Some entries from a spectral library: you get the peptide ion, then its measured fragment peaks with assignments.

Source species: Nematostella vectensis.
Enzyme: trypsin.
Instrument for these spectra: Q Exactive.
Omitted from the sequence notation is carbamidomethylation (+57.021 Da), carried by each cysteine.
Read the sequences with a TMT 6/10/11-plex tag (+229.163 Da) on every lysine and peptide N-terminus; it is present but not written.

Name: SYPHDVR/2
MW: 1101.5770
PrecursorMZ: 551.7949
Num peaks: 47
110.071 5 imm H
112.087 2 imm R-NH3
113.071 2
115.086 2
116.070 2
142.097 5
157.107 1 y1-H2O+
175.118 28 y1+
176.159 4
187.107 2
188.159 3
207.123 1 internal PH-CO
230.169 13 cleaved tag
235.118 5 internal PH
239.149 2
253.092 3 internal HD
256.175 1 y2-H2O+
257.159 7 y2-NH3+
274.186 100 y2+
289.205 3 a1+
299.190 1
315.176 5
317.200 15 b1+
343.693 4
350.144 5 internal PHD
357.690 5 b4++
379.211 2
389.212 1 y3+
449.212 1 internal PHDV
450.740 1
452.268 9 a2+
462.252 3 b2-H2O+
464.737 1 b6++
480.263 26 b2+
513.207 2 internal YPHD
577.315 3 b3+
606.296 2 y5-NH3+
623.322 4 y5+
686.378 3 a4+
714.373 4 b4+
731.399 1
757.415 3
786.384 2 y6+
829.399 42 b5+
873.414 2
927.428 2
944.452 8
Match probability: 0.99

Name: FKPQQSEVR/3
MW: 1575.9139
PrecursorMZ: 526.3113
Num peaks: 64
101.071 3 imm Q
102.055 4 imm E
110.071 4
112.087 5 imm R-NH3
115.086 5
116.070 5
136.075 3
142.097 5
158.092 13 y1-NH3+
158.135 6
175.118 54 y1+
176.159 7
188.159 6
226.117 4 internal PQ
230.169 53 cleaved tag
248.180 8
257.160 8 y2-NH3+
274.186 65 y2+
349.242 7 a1+
354.176 3 internal PQQ
376.275 3
377.237 12 b1+
394.264 3
488.818 3
490.260 4 y4+
493.823 3
494.330 32
522.305 3
576.368 3
577.366 11
587.350 3
618.318 4 y5+
651.869 3
706.499 19 a2+
709.898 30
734.494 26 b2+
746.377 3 y6+
830.522 4
843.428 31 y7+
894.524 4
895.426 3
931.610 6 a4+
959.605 18 b4+
1043.560 3
1051.547 5
1059.666 7 a5+
1087.661 18 b5+
1118.617 3
1146.607 8
1146.701 5 a6+
1156.683 5 b6-H2O+
1174.694 19 b6+
1190.627 3
1200.684 11 y8+
1257.726 3
1260.663 7
1262.659 21
1275.741 27 a7+
1285.724 6 b7-H2O+
1303.735 44 b7+
1347.752 11
1401.767 7
1419.787 100
1558.899 3
Match probability: 0.99

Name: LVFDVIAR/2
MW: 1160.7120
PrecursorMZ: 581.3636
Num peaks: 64
100.102 4
101.071 3
110.071 17
112.087 9 imm R-NH3
114.066 7
115.086 6
116.070 8
120.080 12 imm F
136.075 3
156.076 3
157.108 3 y1-H2O+
157.133 4 internal IA-CO
158.091 17 y1-NH3+
175.118 78 y1+
176.159 11
185.128 3 internal IA
185.164 4 internal VI-CO
188.159 11
213.159 3 internal VI
215.101 3 internal DV
229.128 20 y2-NH3+
229.166 3
230.169 86 cleaved tag
246.154 8 y2+
248.179 8
261.148 4
263.101 6 internal FD
315.258 21 a1+
342.212 4 y3-NH3+
343.252 35 b1+
359.238 4 y3+
362.169 10 internal VFD
376.273 8
393.231 9
410.258 8
414.325 7 a2+
433.295 12
441.280 3 y4-NH3+
442.321 24 b2+
458.306 70 y4+
461.238 4 internal VFDV
475.252 3 internal FDVI
493.295 4
521.290 43
531.295 3
556.308 3 y5-NH3+
572.354 3 p-H2O++
573.332 5 y5+
589.388 10 b3+
606.376 6
632.429 3
634.372 29
704.414 100 b4+
720.399 11 y6+
747.455 6
775.487 5 a5+
803.482 52 b5+
819.467 27 y7+
916.566 17 b6+
932.552 13
986.565 8
987.601 5 b7+
1003.589 25
1004.586 89
Match probability: 0.99

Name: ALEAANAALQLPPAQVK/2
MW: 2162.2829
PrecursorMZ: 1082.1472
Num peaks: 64
138.055 3
140.047 6
168.065 2
176.159 4
188.159 2
204.086 2
223.036 2
230.170 29 cleaved tag
257.124 2 internal AAN
266.078 9
266.149 2 internal PPA
273.211 4 a1+
284.088 6
301.206 11 b1+
344.211 2
376.275 21 y1+
386.295 3 a2+
394.208 7 internal PPAQ
400.229 2
414.290 9 b2+
434.774 2
435.747 6
446.142 3
465.281 4
471.266 3
475.343 8 y2+
493.276 5 internal PPAQV
515.338 4 a3+
543.333 20 b3+
586.376 4 y3-NH3+
603.401 9 y3+
614.369 17 b4+
657.411 2 y4-NH3+
674.439 4 y4+
685.406 15 b5+
710.419 2
711.415 5
771.495 11 y5+
799.449 17 b6+
842.492 2 a7+
850.534 2
851.517 4 y6-NH3+
867.538 4
868.543 100 y6+
870.485 22 b7+
941.522 29 b8+
981.627 15 y7+
1054.608 18 b9+
1071.634 6
1073.634 5 p-NH3++
1092.658 3 y8-NH3+
1109.688 4 y8+
1154.671 4 a10+
1165.641 3 b10-NH3+
1182.665 31 b10+
1190.755 2
1222.771 5 y9+
1251.760 3
1278.723 2 b11-NH3+
1293.803 4 y10+
1295.748 18 b11+
1364.850 2 y11+
1558.953 3
1783.035 2
Match probability: 0.99

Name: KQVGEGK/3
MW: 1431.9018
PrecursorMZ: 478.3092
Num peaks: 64
101.071 3 imm Q
102.055 3 imm E
110.071 25
112.087 3
136.075 6
156.076 3
158.092 5
158.136 5
170.120 3
175.118 14
176.159 6
188.159 5
217.166 6
230.170 58 cleaved tag
248.180 13
253.075 23
262.150 3
274.186 4
281.069 59
316.199 3
376.275 26 y1+
384.115 3
395.759 5
402.264 5
412.110 22
433.295 10 y2+
436.291 3 b4++
445.780 5
463.302 3
470.770 3
473.328 51
483.147 4
513.332 3
544.364 11
559.432 9 a1+
562.337 3 y3+
587.426 8 b1+
619.359 17 y4+
637.398 6
637.895 35
646.463 4
675.405 6
682.302 3
687.490 12 a2+
715.485 17 b2+
718.426 6 y5+
733.426 8
758.462 4
786.558 13 a3+
798.321 5
798.425 5
814.554 7 b3+
846.489 6 y6+
891.554 100
972.623 6 a5+
1000.615 8 b5+
1075.648 7
1115.715 3
1118.656 16
1122.677 5
1203.744 11
1257.765 4
1275.781 97
1414.900 3
Match probability: 0.99

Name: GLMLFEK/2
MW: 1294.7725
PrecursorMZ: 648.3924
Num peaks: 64
100.103 2
104.053 3 imm M
110.071 30
120.080 18 imm F
136.075 6
158.135 5
175.118 4
176.159 10
188.159 9
212.102 2
219.146 3
230.169 80 cleaved tag
233.164 2
248.180 7
257.139 3
259.196 4 a1+
287.190 21 b1+
356.714 2
372.279 18 a2+
376.274 47 y1+
400.274 27 b2+
407.714 4
416.720 2
473.326 21
489.357 3
500.764 3
503.318 6 a3+
505.315 15 y2+
531.314 35 b3+
544.324 3
570.378 10
608.340 2
615.363 7
616.405 7 a4+
621.343 4
639.384 4 p-H2O++
644.397 26 b4+
652.384 24 y3+
675.436 2
685.443 2
685.500 2
717.446 3
731.382 3
739.380 2
763.470 4 a5+
765.466 18 y4+
785.562 3
791.463 16 b5+
811.484 7
892.509 5 a6+
896.507 15 y5+
920.506 17 b6+
930.560 2
937.527 3
938.513 7
958.551 7
981.511 2
1000.520 3
1009.586 5 y6+
1066.613 11
1089.589 3
1120.627 9
1137.647 27
1138.646 100
Match probability: 0.99